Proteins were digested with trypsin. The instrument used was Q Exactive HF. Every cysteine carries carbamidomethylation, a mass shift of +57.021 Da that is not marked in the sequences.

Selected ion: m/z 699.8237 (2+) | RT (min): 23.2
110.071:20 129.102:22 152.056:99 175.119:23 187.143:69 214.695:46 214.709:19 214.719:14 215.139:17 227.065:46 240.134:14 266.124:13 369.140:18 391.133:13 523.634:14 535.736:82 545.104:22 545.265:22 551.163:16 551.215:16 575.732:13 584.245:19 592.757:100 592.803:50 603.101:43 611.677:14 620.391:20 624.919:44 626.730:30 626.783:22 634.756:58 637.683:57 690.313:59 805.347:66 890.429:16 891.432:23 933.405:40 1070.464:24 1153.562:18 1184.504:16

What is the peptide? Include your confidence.
TINHQMESPGER
Match confidence: firm

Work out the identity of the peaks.
110.071 [imm H] | 175.119 [y1+] | 187.143 [a2+] | 215.139 [b2+] | 535.736 [y9++] | 545.265 [y5+] | 584.245 [y10-NH3++] | 592.757 [y10++] | 805.347 [y7+] | 933.405 [y8+] | 1070.464 [y9+] | 1184.504 [y10+]